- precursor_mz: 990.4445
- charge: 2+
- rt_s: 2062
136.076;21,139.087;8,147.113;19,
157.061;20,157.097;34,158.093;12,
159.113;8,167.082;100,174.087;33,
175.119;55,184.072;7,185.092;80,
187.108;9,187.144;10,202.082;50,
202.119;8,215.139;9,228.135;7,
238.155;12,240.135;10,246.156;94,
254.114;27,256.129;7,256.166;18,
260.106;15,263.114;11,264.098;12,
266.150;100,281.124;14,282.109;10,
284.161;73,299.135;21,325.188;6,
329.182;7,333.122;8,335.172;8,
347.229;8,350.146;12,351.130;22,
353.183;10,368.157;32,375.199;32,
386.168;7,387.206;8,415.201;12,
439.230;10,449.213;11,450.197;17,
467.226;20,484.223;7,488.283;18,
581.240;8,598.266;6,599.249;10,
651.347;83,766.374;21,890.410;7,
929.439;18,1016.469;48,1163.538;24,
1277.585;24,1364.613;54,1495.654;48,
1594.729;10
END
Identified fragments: 175.119 = y_1, 246.156 = y_2, 375.199 = y_3, 488.283 = y_4, 651.347 = y_5, 766.374 = y_6, 929.439 = y_7, 1016.469 = y_8, 1163.538 = y_9, 1277.585 = y_10, 1364.613 = y_11, 1495.654 = y_12, 1594.729 = y_13, 202.082 = b_2, 299.135 = b_3, 386.168 = b_4, 158.093 = y_1-NH3, 184.072 = b_2-H2O, 281.124 = b_3-H2O, 282.109 = b_3-NH3, 368.157 = b_4-H2O, 467.226 = b_5-H2O, 598.266 = b_6-H2O, 599.249 = b_6-NH3, 174.087 = a_2, 157.097 = int SP-CO, 159.113 = int SV-CO, 167.082 = int SP-H2O, 185.092 = int SP, 187.108 = int SV, 266.150 = int PSV-H2O, 284.161 = int PSV, 333.122 = int MSN, 415.201 = int PSVM, 136.076 = imm. Y
Putative IDs:
  NSPSVMSNFSYDYIEAR - 0.99
Modified residues: none
Error: +0.7 ppm
Explained intensity: 78%
Bond coverage: 15 of 16
Measured neutral mass: 1978.874 Da

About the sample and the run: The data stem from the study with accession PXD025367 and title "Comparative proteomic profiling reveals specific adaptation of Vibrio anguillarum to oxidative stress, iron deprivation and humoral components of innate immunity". The material is from Vibrio anguillarum. Cultures in LB with 2% salt (LBs20) at 25°C harvested at several OD600 values or grown in M9va with salmon serum; pellet and secretome separated, bead homogenization, TCA precipitation, trypsin digestion, nanoLC-MS/MS on Ultimate 3000 with Q Exactive. Protease used: trypsin. Precursors were fragmented using HCD; instrument: Q Exactive.